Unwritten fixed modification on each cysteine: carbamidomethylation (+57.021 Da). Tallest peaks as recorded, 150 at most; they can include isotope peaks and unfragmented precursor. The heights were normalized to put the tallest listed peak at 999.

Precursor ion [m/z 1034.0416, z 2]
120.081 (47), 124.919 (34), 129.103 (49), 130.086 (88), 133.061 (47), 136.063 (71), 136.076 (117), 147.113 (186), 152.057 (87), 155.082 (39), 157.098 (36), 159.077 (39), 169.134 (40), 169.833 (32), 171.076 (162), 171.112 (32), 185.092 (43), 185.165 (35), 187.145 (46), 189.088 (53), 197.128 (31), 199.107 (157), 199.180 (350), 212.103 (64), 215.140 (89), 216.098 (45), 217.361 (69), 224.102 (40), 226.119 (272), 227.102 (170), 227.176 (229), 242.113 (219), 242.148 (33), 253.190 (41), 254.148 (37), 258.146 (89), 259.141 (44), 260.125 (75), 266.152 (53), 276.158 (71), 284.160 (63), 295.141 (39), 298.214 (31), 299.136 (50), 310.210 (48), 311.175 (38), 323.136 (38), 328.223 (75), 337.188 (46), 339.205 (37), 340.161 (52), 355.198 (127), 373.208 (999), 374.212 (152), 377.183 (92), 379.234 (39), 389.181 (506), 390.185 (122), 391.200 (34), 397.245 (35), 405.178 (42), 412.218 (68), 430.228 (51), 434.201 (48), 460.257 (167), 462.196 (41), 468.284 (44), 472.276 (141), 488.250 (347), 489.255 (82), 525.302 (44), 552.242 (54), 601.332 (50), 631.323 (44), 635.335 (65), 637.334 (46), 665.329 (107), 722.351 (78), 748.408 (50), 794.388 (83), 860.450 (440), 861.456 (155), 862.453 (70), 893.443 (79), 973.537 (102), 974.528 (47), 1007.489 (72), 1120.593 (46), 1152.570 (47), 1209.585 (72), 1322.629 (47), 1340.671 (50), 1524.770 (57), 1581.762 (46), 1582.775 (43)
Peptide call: LLTSAGPSGYFLPQYVPEK (very strong, 99%)
PTMs: none
Formula: C98H147N21O28
Monoisotopic mass: 2066.0724 Da
Mass error: -1.8 ppm
Share of listed intensity explained: 75%
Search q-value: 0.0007
Protein's organism: Planoprotostelium fungivorum
Neutral mass: 2066.069 Da
Annotated peaks: 373.208 -> y3; 389.181 -> int(PQY); 860.450 -> y7; 199.180 -> a2; 488.250 -> int(PQYV); 226.119 -> int(PQ); 227.176 -> b2; 242.113 -> int(GPS); 147.113 -> y1; 227.102 -> int(PE); 171.076 -> int(TS-H2O); 199.107 -> int(PE-CO); 861.456 -> y7+i; 374.212 -> y3+i; 472.276 -> y4; 355.198 -> y3-H2O; 390.185 -> int(PQY)+i; 136.076 -> imm(Y); 665.329 -> int(PSGYFL); 973.537 -> y8; 258.146 -> y2-H2O; 215.140 -> int(LT); 130.086 -> y1-NH3; 489.255 -> int(PQYV)+i; 328.223 -> b3; 260.125 -> int(TSA); 276.158 -> y2; 862.453 -> y7+2i; 635.335 -> y5; 1524.770 -> y13; 552.242 -> int(PSGYF); 189.088 -> int(TS); 1340.671 -> y11; 299.136 -> int(GPSG); 129.103 -> y1-H2O; 310.210 -> b3-H2O; 120.081 -> imm(F); 1120.593 -> y9; 187.145 -> int(LT-CO); 216.098 -> int(SAG); 468.284 -> b5-H2O; 525.302 -> b6-H2O; 185.092 -> int(PS); 405.178 -> int(PSGY); 169.134 -> int(VP-CO); 224.102 -> int(GPS-H2O); 159.077 -> int(SA); 155.082 -> int(GP); 339.205 -> int(LPQ); 157.098 -> int(PS-CO); 397.245 -> b4-H2O; 391.200 -> int(QYV); 197.128 -> int(VP)

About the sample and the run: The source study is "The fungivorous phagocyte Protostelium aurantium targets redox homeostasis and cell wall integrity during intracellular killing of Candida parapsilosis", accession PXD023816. The study's record names Lodderomyces parapsilosis and Planoprotostelium fungivorum. Sample conditions: material: amoeba trophozoite cytoplasmic granules; medium: 2 mM phosphate buffer with Candida parapsilosis as food; extract: 2% acetic acid extract of membrane pellet, 10 kDa concentrated. Protein digestion was performed with trypsin. Measurements were performed with Q Exactive HF as the instrument.